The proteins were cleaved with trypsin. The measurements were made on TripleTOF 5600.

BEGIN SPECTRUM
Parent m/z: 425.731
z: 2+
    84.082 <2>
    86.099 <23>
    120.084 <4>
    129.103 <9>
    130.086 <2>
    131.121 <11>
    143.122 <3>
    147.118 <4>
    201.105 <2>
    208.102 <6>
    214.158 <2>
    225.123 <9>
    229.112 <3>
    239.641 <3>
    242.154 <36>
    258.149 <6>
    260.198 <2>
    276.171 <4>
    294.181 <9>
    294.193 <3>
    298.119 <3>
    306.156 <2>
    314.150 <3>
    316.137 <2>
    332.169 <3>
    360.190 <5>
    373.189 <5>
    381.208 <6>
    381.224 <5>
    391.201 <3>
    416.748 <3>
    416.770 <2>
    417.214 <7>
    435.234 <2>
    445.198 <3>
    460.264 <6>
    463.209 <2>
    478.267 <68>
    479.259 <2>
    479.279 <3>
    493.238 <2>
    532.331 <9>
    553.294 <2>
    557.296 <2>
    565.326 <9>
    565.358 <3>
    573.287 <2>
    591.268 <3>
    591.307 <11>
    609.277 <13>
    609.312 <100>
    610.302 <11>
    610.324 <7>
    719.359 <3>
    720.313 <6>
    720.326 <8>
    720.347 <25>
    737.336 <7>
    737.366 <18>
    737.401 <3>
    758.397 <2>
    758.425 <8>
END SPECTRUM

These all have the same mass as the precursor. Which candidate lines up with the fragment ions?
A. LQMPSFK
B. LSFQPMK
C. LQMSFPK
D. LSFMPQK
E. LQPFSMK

A; LQMPSFK.

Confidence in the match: near certain, 99%
Annotated peaks: 294.181 y_2+ | 381.208 y_3+ | 478.267 y_4+ | 239.641 y_4++ | 609.312 y_5+ | 737.366 y_6+ | 242.154 b_2+ | 373.189 b_3+ | 129.103 y_1-H2O+ | 130.086 y_1-NH3+ | 276.171 y_2-H2O+ | 460.264 y_4-H2O+ | 591.307 y_5-H2O+ | 719.359 y_6-H2O+ | 720.347 y_6-NH3+ | 225.123 b_2-NH3+ | 214.158 a_2+ | 417.214 prec-NH3++ | 84.082 K-NH3 immonium | 86.099 L/I immonium